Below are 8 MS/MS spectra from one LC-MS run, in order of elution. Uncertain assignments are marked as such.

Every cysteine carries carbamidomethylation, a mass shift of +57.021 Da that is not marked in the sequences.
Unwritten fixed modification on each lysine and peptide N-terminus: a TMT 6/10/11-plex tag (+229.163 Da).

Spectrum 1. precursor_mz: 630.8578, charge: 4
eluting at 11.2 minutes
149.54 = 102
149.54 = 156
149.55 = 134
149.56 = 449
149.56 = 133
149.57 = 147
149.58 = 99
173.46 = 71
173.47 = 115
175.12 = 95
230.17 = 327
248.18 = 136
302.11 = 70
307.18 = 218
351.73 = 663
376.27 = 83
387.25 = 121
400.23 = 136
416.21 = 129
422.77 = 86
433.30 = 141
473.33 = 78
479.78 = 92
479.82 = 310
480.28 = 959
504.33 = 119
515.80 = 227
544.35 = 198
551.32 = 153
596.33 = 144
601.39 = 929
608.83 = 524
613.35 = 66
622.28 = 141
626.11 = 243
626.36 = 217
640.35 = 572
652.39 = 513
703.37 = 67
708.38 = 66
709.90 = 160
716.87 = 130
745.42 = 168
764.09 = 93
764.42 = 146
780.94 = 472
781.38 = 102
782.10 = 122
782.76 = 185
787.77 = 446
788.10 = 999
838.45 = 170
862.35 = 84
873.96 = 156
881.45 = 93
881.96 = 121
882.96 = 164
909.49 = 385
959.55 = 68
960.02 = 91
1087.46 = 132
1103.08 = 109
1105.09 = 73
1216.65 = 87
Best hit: KDAADAADSEEKPAGK picked at isotope +1 (prob. 0.99)
Fragment ions:
149.54 = 102 "?"
149.54 = 156 "?"
149.55 = 134 "?"
149.56 = 449 "?"
149.56 = 133 "?"
149.57 = 147 "?"
149.58 = 99 "?"
173.46 = 71 "?"
173.47 = 115 "?"
175.12 = 95 "?"
230.17 = 327 "tag ion"
248.18 = 136 "?"
302.11 = 70 "?"
307.18 = 218 "?"
351.73 = 663 "b2^2+"
376.27 = 83 "y1"
387.25 = 121 "b3^2+"
400.23 = 136 "?"
416.21 = 129 "?"
422.77 = 86 "b4^2+"
433.30 = 141 "y2"
473.33 = 78 "?"
479.78 = 92 "?"
479.82 = 310 "y5^2+"
480.28 = 959 "b5^2+"
504.33 = 119 "y3"
515.80 = 227 "b6^2+"
544.35 = 198 "y6^2+"
551.32 = 153 "b7^2+"
596.33 = 144 "?"
601.39 = 929 "y4"
608.83 = 524 "b8^2+"
613.35 = 66 "?"
622.28 = 141 "?"
626.11 = 243 "parent-18^4+"
626.36 = 217 "parent-18^4+ 13C"
640.35 = 572 "b12^3+"
652.39 = 513 "y8^2+"
703.37 = 67 "?"
708.38 = 66 "?"
709.90 = 160 "y9^2+"
716.87 = 130 "b10^2+"
745.42 = 168 "y10^2+"
764.09 = 93 "?"
764.42 = 146 "?"
780.94 = 472 "y11^2+"
781.38 = 102 "?"
782.10 = 122 "?"
782.76 = 185 "?"
787.77 = 446 "?"
788.10 = 999 "?"
838.45 = 170 "y12^2+"
862.35 = 84 "?"
873.96 = 156 "y13^2+"
881.45 = 93 "?"
881.96 = 121 "?"
882.96 = 164 "?"
909.49 = 385 "y14^2+"
959.55 = 68 "b5"
960.02 = 91 "b12^2+"
1087.46 = 132 "?"
1103.08 = 109 "?"
1105.09 = 73 "?"
1216.65 = 87 "b8"

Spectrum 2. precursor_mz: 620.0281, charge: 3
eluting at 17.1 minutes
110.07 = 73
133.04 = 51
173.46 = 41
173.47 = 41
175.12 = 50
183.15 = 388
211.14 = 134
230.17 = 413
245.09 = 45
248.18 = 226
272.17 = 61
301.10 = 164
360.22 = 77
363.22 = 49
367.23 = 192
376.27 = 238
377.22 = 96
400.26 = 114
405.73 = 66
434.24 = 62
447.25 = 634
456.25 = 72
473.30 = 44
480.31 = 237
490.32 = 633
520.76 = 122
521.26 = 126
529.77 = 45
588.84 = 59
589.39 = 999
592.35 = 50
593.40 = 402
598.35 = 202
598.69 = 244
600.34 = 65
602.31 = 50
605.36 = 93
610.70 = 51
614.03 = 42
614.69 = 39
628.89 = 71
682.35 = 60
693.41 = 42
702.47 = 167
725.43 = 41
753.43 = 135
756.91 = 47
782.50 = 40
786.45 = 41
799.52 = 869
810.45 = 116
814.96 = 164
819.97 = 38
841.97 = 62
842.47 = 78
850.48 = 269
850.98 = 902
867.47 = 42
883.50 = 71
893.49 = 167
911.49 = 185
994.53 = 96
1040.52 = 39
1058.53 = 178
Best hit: HLLCGTM[Oxidation]PIVNK picked at isotope +1 (prob. 0.90)
Fragment ions:
110.07 = 73 "immonium H"
133.04 = 51 "immonium C(cam)"
173.46 = 41 "?"
173.47 = 41 "?"
175.12 = 50 "?"
183.15 = 388 "internal-PI-28"
211.14 = 134 "internal-PI"
230.17 = 413 "tag ion"
245.09 = 45 "internal-M[Oxidation]P"
248.18 = 226 "?"
272.17 = 61 "?"
301.10 = 164 "?"
360.22 = 77 "?"
363.22 = 49 "?"
367.23 = 192 "b1"
376.27 = 238 "y1"
377.22 = 96 "b4^2+"
400.26 = 114 "y5^2+"
405.73 = 66 "b5^2+"
434.24 = 62 "?"
447.25 = 634 "b6-18^2+"
456.25 = 72 "b6^2+"
473.30 = 44 "y2-17"
480.31 = 237 "b2"
490.32 = 633 "y2"
520.76 = 122 "b7-18^2+"
521.26 = 126 "b7-18^2+ 13C"
529.77 = 45 "b7^2+"
588.84 = 59 "?"
589.39 = 999 "y3"
592.35 = 50 "?"
593.40 = 402 "b3"
598.35 = 202 "parent-64^3+"
598.69 = 244 "parent-64^3+ 13C"
600.34 = 65 "?"
602.31 = 50 "?"
605.36 = 93 "?"
610.70 = 51 "?"
614.03 = 42 "?"
614.69 = 39 "?"
628.89 = 71 "?"
682.35 = 60 "?"
693.41 = 42 "?"
702.47 = 167 "y4"
725.43 = 41 "a4"
753.43 = 135 "b4"
756.91 = 47 "?"
782.50 = 40 "y5-17"
786.45 = 41 "?"
799.52 = 869 "y5"
810.45 = 116 "b5"
814.96 = 164 "?"
819.97 = 38 "?"
841.97 = 62 "?"
842.47 = 78 "?"
850.48 = 269 "?"
850.98 = 902 "?"
867.47 = 42 "?"
883.50 = 71 "a6"
893.49 = 167 "b6-18"
911.49 = 185 "b6"
994.53 = 96 "b7-64"
1040.52 = 39 "b7-18"
1058.53 = 178 "b7"

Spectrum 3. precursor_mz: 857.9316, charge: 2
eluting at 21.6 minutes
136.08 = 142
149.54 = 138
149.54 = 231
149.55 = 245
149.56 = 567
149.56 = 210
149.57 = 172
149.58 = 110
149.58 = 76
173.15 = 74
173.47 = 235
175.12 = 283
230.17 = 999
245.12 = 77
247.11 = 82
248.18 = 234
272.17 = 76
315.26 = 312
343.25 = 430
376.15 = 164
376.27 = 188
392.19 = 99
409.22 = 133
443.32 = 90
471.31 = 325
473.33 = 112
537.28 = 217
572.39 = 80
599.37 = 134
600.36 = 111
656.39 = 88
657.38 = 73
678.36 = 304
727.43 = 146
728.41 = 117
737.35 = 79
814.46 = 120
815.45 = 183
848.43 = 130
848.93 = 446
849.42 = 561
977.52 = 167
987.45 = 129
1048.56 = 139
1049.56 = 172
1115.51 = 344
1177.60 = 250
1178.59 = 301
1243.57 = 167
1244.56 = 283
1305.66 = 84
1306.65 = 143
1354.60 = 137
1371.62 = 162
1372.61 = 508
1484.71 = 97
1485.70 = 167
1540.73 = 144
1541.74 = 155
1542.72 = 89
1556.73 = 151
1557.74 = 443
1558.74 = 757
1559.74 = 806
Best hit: LQQ[Deamidated]GASYAEQFSR (prob. 0.70) or LQQGASYAEQFSR picked at isotope +1 (prob. 0.25)
A deamidated peptide is hard to tell from a heavier isotope of the unmodified one.
Fragment ions (top candidate):
136.08 = 142 "immonium Y"
149.54 = 138 "?"
149.54 = 231 "?"
149.55 = 245 "?"
149.56 = 567 "?"
149.56 = 210 "?"
149.57 = 172 "?"
149.58 = 110 "?"
149.58 = 76 "?"
173.15 = 74 "?"
173.47 = 235 "?"
175.12 = 283 "y1"
230.17 = 999 "tag ion"
245.12 = 77 "y2-17"
247.11 = 82 "?"
248.18 = 234 "?"
272.17 = 76 "?"
315.26 = 312 "a1"
343.25 = 430 "b1"
376.15 = 164 "?"
376.27 = 188 "?"
392.19 = 99 "y3-17"
409.22 = 133 "y3"
443.32 = 90 "a2"
471.31 = 325 "b2"
473.33 = 112 "?"
537.28 = 217 "y4"
572.39 = 80 "?"
599.37 = 134 "?"
600.36 = 111 "b3"
656.39 = 88 "?"
657.38 = 73 "b4"
678.36 = 304 "?"
727.43 = 146 "?"
728.41 = 117 "b5"
737.35 = 79 "y6"
814.46 = 120 "?"
815.45 = 183 "b6"
848.43 = 130 "?"
848.93 = 446 "parent-18^2+"
849.42 = 561 "parent-17^2+"
977.52 = 167 "?"
987.45 = 129 "y8"
1048.56 = 139 "?"
1049.56 = 172 "b8"
1115.51 = 344 "y10"
1177.60 = 250 "?"
1178.59 = 301 "b9"
1243.57 = 167 "?"
1244.56 = 283 "y11"
1305.66 = 84 "?"
1306.65 = 143 "b10"
1354.60 = 137 "y12-18"
1371.62 = 162 "?"
1372.61 = 508 "y12"
1484.71 = 97 "?"
1485.70 = 167 "?"
1540.73 = 144 "b12"
1541.74 = 155 "b12 13C"
1542.72 = 89 "?"
1556.73 = 151 "?"
1557.74 = 443 "?"
1558.74 = 757 "?"
1559.74 = 806 "?"

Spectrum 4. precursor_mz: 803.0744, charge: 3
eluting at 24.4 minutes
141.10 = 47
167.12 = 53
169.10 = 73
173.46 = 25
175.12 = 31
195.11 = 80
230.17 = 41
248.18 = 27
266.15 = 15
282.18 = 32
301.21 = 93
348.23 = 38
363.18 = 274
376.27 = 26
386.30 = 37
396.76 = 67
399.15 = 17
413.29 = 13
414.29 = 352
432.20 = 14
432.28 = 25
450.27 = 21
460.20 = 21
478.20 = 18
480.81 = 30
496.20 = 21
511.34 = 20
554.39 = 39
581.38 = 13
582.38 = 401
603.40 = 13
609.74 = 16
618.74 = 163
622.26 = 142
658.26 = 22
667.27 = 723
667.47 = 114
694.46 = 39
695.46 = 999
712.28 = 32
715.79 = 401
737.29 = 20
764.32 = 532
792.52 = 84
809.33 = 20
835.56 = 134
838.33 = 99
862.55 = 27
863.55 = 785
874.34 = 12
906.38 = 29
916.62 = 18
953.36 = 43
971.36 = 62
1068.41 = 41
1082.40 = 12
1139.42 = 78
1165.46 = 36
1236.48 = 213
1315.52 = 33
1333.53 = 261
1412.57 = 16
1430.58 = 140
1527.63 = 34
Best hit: ALPALPAPPPP[Oxidation]GEDTDSGNGMR picked at isotope +2 (prob. 0.45) or ALPALPAPP[Oxidation]PPGEDTDSGNGMR picked at isotope +2 (prob. 0.20) or ALPALPAP[Oxidation]PPPGEDTDSGNGMR picked at isotope +2 (prob. 0.10) or ALPALPAPPPPGEDTDSGNGM[Oxidation]R picked at isotope +2 (prob. 0.10)
Localization is not certain.
Fragment ions (top candidate):
141.10 = 47 "internal-PA-28"
167.12 = 53 "internal-PP-28"
169.10 = 73 "internal-PA"
173.46 = 25 "?"
175.12 = 31 "y1"
195.11 = 80 "internal-PP"
230.17 = 41 "tag ion"
248.18 = 27 "?"
266.15 = 15 "internal-PAP"
282.18 = 32 "internal-LPA"
301.21 = 93 "b1"
348.23 = 38 "?"
363.18 = 274 "y3"
376.27 = 26 "?"
386.30 = 37 "a2"
396.76 = 67 "?"
399.15 = 17 "?"
413.29 = 13 "?"
414.29 = 352 "b2"
432.20 = 14 "?"
432.28 = 25 "?"
450.27 = 21 "internal-PALPA"
460.20 = 21 "y4-17"
478.20 = 18 "?"
480.81 = 30 "?"
496.20 = 21 "?"
511.34 = 20 "b3"
554.39 = 39 "a4"
581.38 = 13 "?"
582.38 = 401 "b4"
603.40 = 13 "?"
609.74 = 16 "?"
618.74 = 163 "?"
622.26 = 142 "?"
658.26 = 22 "?"
667.27 = 723 "?"
667.47 = 114 "a5"
694.46 = 39 "?"
695.46 = 999 "b5"
712.28 = 32 "?"
715.79 = 401 "?"
737.29 = 20 "?"
764.32 = 532 "?"
792.52 = 84 "b6"
809.33 = 20 "?"
835.56 = 134 "a7"
838.33 = 99 "?"
862.55 = 27 "?"
863.55 = 785 "b7"
874.34 = 12 "?"
906.38 = 29 "?"
916.62 = 18 "?"
953.36 = 43 "?"
971.36 = 62 "?"
1068.41 = 41 "?"
1082.40 = 12 "?"
1139.42 = 78 "?"
1165.46 = 36 "?"
1236.48 = 213 "?"
1315.52 = 33 "?"
1333.53 = 261 "?"
1412.57 = 16 "?"
1430.58 = 140 "?"
1527.63 = 34 "?"

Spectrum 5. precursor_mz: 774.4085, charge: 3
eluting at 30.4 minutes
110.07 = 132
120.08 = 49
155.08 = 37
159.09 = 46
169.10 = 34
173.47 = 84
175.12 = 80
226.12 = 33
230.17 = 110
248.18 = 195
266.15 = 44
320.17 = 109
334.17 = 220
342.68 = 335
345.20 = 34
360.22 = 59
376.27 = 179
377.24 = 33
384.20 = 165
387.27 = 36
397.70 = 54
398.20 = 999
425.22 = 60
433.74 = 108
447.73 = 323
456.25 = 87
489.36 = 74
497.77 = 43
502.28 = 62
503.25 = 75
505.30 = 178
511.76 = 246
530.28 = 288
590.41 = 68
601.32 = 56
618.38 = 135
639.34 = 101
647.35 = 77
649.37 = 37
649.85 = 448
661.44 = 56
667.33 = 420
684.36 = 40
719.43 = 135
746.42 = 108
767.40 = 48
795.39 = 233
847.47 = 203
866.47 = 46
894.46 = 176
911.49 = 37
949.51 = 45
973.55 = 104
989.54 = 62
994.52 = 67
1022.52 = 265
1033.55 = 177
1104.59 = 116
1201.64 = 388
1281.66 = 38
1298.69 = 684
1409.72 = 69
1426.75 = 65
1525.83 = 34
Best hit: DGQHQVQPPAWTVMELVR picked at isotope +1 (prob. 0.99)
Fragment ions:
110.07 = 132 "immonium H"
120.08 = 49 "?"
155.08 = 37 "?"
159.09 = 46 "immonium W"
169.10 = 34 "internal-PA"
173.47 = 84 "?"
175.12 = 80 "y1"
226.12 = 33 "internal-QP"
230.17 = 110 "tag ion"
248.18 = 195 "?"
266.15 = 44 "internal-PPA"
320.17 = 109 "?"
334.17 = 220 "b4^2+"
342.68 = 335 "?"
345.20 = 34 "b1"
360.22 = 59 "?"
376.27 = 179 "?"
377.24 = 33 "?"
384.20 = 165 "?"
387.27 = 36 "y3"
397.70 = 54 "?"
398.20 = 999 "b5^2+"
425.22 = 60 "?"
433.74 = 108 "?"
447.73 = 323 "b6^2+"
456.25 = 87 "?"
489.36 = 74 "?"
497.77 = 43 "?"
502.28 = 62 "a3"
503.25 = 75 "b7-17^2+"
505.30 = 178 "?"
511.76 = 246 "b7^2+"
530.28 = 288 "b3"
590.41 = 68 "?"
601.32 = 56 "y10^2+"
618.38 = 135 "?"
639.34 = 101 "a4"
647.35 = 77 "y5"
649.37 = 37 "?"
649.85 = 448 "y11^2+"
661.44 = 56 "?"
667.33 = 420 "b4"
684.36 = 40 "?"
719.43 = 135 "?"
746.42 = 108 "y6"
767.40 = 48 "a5"
795.39 = 233 "b5"
847.47 = 203 "y7"
866.47 = 46 "a6"
894.46 = 176 "b6"
911.49 = 37 "?"
949.51 = 45 "?"
973.55 = 104 "?"
989.54 = 62 "?"
994.52 = 67 "a7"
1022.52 = 265 "b7"
1033.55 = 177 "y8"
1104.59 = 116 "y9"
1201.64 = 388 "y10"
1281.66 = 38 "y11-17"
1298.69 = 684 "y11"
1409.72 = 69 "y12-17"
1426.75 = 65 "y12"
1525.83 = 34 "y13"

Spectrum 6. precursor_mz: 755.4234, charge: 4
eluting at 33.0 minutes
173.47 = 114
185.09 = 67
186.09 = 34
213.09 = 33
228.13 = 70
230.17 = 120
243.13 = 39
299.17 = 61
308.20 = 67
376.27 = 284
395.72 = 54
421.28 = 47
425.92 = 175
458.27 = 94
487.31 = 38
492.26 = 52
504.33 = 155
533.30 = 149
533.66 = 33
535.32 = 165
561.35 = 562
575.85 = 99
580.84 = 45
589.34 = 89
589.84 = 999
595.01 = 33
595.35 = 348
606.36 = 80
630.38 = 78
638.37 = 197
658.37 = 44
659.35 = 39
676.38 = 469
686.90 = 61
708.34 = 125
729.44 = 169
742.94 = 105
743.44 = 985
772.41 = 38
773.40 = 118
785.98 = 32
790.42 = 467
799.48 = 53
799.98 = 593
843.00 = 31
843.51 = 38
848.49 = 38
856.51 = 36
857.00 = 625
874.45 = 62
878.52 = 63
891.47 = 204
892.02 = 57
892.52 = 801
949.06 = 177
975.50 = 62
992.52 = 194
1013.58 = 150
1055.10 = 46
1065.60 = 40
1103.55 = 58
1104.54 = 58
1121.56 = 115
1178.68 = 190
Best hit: FDTDKLPPILNALETTNN[Deamidated]GQK picked at isotope +1 (prob. 0.90)
Fragment ions:
173.47 = 114 "?"
185.09 = 67 "?"
186.09 = 34 "internal-NA"
213.09 = 33 "?"
228.13 = 70 "internal-LN"
230.17 = 120 "tag ion"
243.13 = 39 "internal-LE"
299.17 = 61 "internal-LNA"
308.20 = 67 "internal-LPP"
376.27 = 284 "y1"
395.72 = 54 "y5^2+"
421.28 = 47 "internal-LPPI"
425.92 = 175 "?"
458.27 = 94 "?"
487.31 = 38 "y2-17"
492.26 = 52 "b2"
504.33 = 155 "y2"
533.30 = 149 "b5^2+"
533.66 = 33 "?"
535.32 = 165 "internal-PPILN"
561.35 = 562 "y3"
575.85 = 99 "?"
580.84 = 45 "b6-18^2+"
589.34 = 89 "?"
589.84 = 999 "b6^2+"
595.01 = 33 "?"
595.35 = 348 "?"
606.36 = 80 "internal-PPILNA"
630.38 = 78 "?"
638.37 = 197 "b7^2+"
658.37 = 44 "y4-18"
659.35 = 39 "y4-17"
676.38 = 469 "y4"
686.90 = 61 "b8^2+"
708.34 = 125 "b4"
729.44 = 169 "?"
742.94 = 105 "?"
743.44 = 985 "b9^2+"
772.41 = 38 "?"
773.40 = 118 "y5-17"
785.98 = 32 "?"
790.42 = 467 "y5"
799.48 = 53 "?"
799.98 = 593 "b10^2+"
843.00 = 31 "?"
843.51 = 38 "?"
848.49 = 38 "b11-17^2+"
856.51 = 36 "?"
857.00 = 625 "b11^2+"
874.45 = 62 "y6-17"
878.52 = 63 "?"
891.47 = 204 "y6"
892.02 = 57 "?"
892.52 = 801 "b12^2+"
949.06 = 177 "b13^2+"
975.50 = 62 "y7-17"
992.52 = 194 "y7"
1013.58 = 150 "b14^2+"
1055.10 = 46 "b15-18^2+"
1065.60 = 40 "b5"
1103.55 = 58 "y8-18"
1104.54 = 58 "y8-17"
1121.56 = 115 "y8"
1178.68 = 190 "b6"

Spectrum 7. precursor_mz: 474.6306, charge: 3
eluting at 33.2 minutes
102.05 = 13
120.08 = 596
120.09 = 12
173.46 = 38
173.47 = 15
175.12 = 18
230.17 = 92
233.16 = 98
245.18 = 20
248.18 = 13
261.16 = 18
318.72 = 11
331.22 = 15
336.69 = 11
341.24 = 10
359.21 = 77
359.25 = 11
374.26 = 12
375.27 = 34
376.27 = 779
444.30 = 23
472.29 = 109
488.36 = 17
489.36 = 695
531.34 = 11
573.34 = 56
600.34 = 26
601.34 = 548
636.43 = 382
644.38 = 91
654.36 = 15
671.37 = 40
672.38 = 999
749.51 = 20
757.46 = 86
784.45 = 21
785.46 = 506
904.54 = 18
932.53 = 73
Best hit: ELEALFLK picked at isotope +1 (prob. 0.99)
Fragment ions:
102.05 = 13 "immonium E"
120.08 = 596 "immonium F"
120.09 = 12 "?"
173.46 = 38 "?"
173.47 = 15 "?"
175.12 = 18 "?"
230.17 = 92 "tag ion"
233.16 = 98 "internal-LF-28"
245.18 = 20 "y2^2+"
248.18 = 13 "?"
261.16 = 18 "internal-LF"
318.72 = 11 "y3^2+"
331.22 = 15 "a1"
336.69 = 11 "?"
341.24 = 10 "?"
359.21 = 77 "b1"
359.25 = 11 "y1-17"
374.26 = 12 "?"
375.27 = 34 "?"
376.27 = 779 "y1"
444.30 = 23 "a2"
472.29 = 109 "b2"
488.36 = 17 "?"
489.36 = 695 "y2"
531.34 = 11 "?"
573.34 = 56 "a3"
600.34 = 26 "?"
601.34 = 548 "b3"
636.43 = 382 "y3"
644.38 = 91 "a4"
654.36 = 15 "b4-18"
671.37 = 40 "?"
672.38 = 999 "b4"
749.51 = 20 "y4"
757.46 = 86 "a5"
784.45 = 21 "?"
785.46 = 506 "b5"
904.54 = 18 "a6"
932.53 = 73 "b6"

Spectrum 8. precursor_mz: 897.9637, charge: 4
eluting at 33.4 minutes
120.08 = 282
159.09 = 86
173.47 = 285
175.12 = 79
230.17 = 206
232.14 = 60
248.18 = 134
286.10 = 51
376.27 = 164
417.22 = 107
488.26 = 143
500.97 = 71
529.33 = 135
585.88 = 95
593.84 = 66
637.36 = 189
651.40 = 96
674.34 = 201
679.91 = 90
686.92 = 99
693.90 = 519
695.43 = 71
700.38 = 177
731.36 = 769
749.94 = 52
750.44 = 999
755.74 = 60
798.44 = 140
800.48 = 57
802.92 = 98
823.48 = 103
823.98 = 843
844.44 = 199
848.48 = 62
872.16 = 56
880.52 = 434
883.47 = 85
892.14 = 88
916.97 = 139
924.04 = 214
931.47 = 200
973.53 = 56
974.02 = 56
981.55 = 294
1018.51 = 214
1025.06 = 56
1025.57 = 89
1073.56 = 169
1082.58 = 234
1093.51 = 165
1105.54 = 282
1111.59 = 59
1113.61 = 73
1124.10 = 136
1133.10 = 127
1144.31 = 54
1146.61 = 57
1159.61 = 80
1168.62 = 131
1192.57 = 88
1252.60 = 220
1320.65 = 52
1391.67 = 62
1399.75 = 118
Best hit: ANGIKDESILFLSDSDTAFSSSIGWANAGR picked at isotope +1 (prob. 0.99)
Fragment ions:
120.08 = 282 "immonium F"
159.09 = 86 "immonium W"
173.47 = 285 "?"
175.12 = 79 "y1"
230.17 = 206 "tag ion"
232.14 = 60 "y2"
248.18 = 134 "?"
286.10 = 51 "?"
376.27 = 164 "?"
417.22 = 107 "y4"
488.26 = 143 "y5"
500.97 = 71 "?"
529.33 = 135 "b6^2+"
585.88 = 95 "?"
593.84 = 66 "b7^2+"
637.36 = 189 "b8^2+"
651.40 = 96 "?"
674.34 = 201 "y6"
679.91 = 90 "?"
686.92 = 99 "?"
693.90 = 519 "b9^2+"
695.43 = 71 "?"
700.38 = 177 "?"
731.36 = 769 "y7"
749.94 = 52 "?"
750.44 = 999 "b10^2+"
755.74 = 60 "?"
798.44 = 140 "?"
800.48 = 57 "?"
802.92 = 98 "?"
823.48 = 103 "?"
823.98 = 843 "b11^2+"
844.44 = 199 "y8"
848.48 = 62 "?"
872.16 = 56 "?"
880.52 = 434 "b12^2+"
883.47 = 85 "?"
892.14 = 88 "?"
916.97 = 139 "?"
924.04 = 214 "b13^2+"
931.47 = 200 "y9"
973.53 = 56 "?"
974.02 = 56 "?"
981.55 = 294 "b14^2+"
1018.51 = 214 "y10"
1025.06 = 56 "b15^2+"
1025.57 = 89 "b15^2+ 13C"
1073.56 = 169 "?"
1082.58 = 234 "b16^2+"
1093.51 = 165 "?"
1105.54 = 282 "y11"
1111.59 = 59 "?"
1113.61 = 73 "?"
1124.10 = 136 "b17-18^2+"
1133.10 = 127 "b17^2+"
1144.31 = 54 "?"
1146.61 = 57 "?"
1159.61 = 80 "b18-18^2+"
1168.62 = 131 "b18^2+"
1192.57 = 88 "y23-18^2+"
1252.60 = 220 "y12"
1320.65 = 52 "?"
1391.67 = 62 "?"
1399.75 = 118 "?"

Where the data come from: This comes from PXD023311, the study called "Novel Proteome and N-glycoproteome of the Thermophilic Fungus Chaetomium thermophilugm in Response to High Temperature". In terms of species, the sample is from Thermochaetoides thermophila. Proteolytic enzyme: trypsin. The peptide ions were fragmented by HCD; the mass spectrometer was Q Exactive Plus.